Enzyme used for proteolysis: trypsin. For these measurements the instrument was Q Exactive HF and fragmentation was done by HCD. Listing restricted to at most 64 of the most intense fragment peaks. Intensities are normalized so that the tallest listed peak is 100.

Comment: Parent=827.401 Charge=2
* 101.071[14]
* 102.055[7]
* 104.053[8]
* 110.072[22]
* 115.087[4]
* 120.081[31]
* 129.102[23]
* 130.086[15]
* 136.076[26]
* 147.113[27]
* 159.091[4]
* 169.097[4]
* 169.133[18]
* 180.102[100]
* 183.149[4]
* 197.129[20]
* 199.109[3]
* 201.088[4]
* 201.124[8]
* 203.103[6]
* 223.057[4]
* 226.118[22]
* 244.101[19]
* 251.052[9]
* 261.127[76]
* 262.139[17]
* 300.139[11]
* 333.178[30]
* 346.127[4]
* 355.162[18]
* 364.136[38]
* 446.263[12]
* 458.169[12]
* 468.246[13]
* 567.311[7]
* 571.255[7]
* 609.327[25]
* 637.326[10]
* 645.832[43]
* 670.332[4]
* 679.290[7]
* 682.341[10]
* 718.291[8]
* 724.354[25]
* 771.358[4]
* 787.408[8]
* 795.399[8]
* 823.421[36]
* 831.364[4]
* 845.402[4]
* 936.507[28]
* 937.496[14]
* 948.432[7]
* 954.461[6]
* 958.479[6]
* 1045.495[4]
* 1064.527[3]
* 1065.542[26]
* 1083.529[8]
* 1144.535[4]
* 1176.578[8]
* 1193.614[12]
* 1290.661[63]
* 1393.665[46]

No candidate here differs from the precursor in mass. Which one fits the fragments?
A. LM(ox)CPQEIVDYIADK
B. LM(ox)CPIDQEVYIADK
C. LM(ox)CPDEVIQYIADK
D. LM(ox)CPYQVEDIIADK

(A)
Count of matched b and y ions: 17 for A, 11 for B, 11 for C and 10 for D.

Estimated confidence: firm, 99%
Fragment annotation: 101.071 -> Q immonium, 102.055 -> E immonium, 104.053 -> M immonium, 129.102 -> y1-H2O, 130.086 -> y1-NH3, 136.076 -> Y immonium, 147.113 -> y1, 197.129 -> b2-CH4SO, 223.057 -> M(ox)C-CO internal, 226.118 -> PQ internal, 251.052 -> M(ox)C internal, 261.127 -> b2, 262.139 -> y2, 300.139 -> b3-CH4SO, 333.178 -> y3, 346.127 -> b3-H2O, 355.162 -> PQE internal, 364.136 -> b3, 446.263 -> y4, 458.169 -> CPQE internal, 468.246 -> PQEI internal, 567.311 -> PQEIV internal, 609.327 -> y5, 637.326 -> y11-NH3²⁺, 645.832 -> y11²⁺, 682.341 -> PQEIVD internal, 718.291 -> b6, 724.354 -> y6, 795.399 -> p-CH4SO²⁺, 823.421 -> y7, 831.364 -> b7, 936.507 -> y8, 1065.542 -> y9, 1144.535 -> b10-CH4SO, 1176.578 -> y10-NH3, 1193.614 -> y10, 1290.661 -> y11, 1393.665 -> y12